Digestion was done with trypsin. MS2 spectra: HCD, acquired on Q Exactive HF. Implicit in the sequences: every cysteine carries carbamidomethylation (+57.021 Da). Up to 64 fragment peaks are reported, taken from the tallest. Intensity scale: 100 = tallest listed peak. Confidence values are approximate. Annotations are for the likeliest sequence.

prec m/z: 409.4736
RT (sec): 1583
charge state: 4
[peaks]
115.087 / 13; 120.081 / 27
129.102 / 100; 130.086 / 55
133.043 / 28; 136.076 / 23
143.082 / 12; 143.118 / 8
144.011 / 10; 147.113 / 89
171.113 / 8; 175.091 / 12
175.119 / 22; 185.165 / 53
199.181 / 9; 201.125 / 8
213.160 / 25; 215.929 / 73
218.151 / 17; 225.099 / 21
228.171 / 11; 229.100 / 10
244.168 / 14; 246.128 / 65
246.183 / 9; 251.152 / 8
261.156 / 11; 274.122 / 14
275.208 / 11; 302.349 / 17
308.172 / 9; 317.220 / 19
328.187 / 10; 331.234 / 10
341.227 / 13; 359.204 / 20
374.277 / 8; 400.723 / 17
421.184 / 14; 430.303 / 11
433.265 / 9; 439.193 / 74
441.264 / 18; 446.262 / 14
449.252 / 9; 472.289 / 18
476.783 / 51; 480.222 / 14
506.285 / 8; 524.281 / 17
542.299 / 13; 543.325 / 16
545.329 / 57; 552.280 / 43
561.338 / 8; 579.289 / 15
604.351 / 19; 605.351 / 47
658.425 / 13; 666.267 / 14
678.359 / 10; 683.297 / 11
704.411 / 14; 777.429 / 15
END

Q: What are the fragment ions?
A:
147.113	y1 +K
275.208	y2 +K
374.277	y3 +V
341.227	y6^2+ +HAV
441.264	y8^2+ +AE
476.783	y9^2+ +A
542.299	y10^2+ +M
225.099	b2 +HS
439.193	b4 +VD
552.280	b5 +I
129.102	y1-H2O
130.086	y1-NH3
421.184	b4-H2O
524.281	a5
274.122	int(MAA)
308.172	int(HAV)
328.187	int(VDI)

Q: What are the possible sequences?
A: {"HSVDIMAAEHAVVKK": 0.99}
Another precursor seems to contribute: TPLHYAALSPR, charge 3, m/z 409.23; its peaks: y1 175.119, y3 359.204, b4 449.252, y4 472.289, y5 543.325, y7 777.429